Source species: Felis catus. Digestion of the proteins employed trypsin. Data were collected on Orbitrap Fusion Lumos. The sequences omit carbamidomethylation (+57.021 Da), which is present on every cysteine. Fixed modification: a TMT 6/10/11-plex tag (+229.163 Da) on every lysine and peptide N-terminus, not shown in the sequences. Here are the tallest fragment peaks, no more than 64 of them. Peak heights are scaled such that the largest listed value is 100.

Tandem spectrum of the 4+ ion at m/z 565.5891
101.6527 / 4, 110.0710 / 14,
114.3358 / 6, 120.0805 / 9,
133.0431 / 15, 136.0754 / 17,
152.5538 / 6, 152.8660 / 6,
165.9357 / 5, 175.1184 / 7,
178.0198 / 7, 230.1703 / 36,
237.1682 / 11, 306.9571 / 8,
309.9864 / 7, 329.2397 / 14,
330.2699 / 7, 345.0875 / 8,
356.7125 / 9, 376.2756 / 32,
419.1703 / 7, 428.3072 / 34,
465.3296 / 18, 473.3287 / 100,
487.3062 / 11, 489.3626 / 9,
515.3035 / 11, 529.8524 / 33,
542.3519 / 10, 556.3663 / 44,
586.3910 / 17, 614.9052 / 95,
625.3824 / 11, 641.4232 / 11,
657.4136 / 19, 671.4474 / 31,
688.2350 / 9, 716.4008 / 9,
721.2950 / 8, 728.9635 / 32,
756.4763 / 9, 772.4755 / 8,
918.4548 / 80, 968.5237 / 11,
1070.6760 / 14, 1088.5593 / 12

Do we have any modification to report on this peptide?
No, there is none to report.

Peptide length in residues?
14 residues long.

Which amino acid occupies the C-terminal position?
Lysine [K].

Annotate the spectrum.
376.2756: y1 +K
473.3287: y2 +P
237.1682: y2++
465.3296: y4++ +KV
529.8524: y5++ +E
586.3910: y6++ +L
614.9052: y7++ +G
671.4474: y8++ +L
728.9635: y9++ +D
772.4755: y10++ +S
329.2397: b1 +V
428.3072: b2 +V
556.3663: b3 +Q
716.4008: b4 +C
918.4548: b6 +SD
1088.5593: b8 +LG
487.3062: internal-EK
657.4136: internal-GLEK
133.0431: Imm-C(cam)
230.1703: whole tag

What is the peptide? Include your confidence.
VVQCSDLGLEKVPK
Assignment confidence: very high

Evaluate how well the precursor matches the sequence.
Referenced to the computed m/z of 565.5892, the error is -0.2 ppm.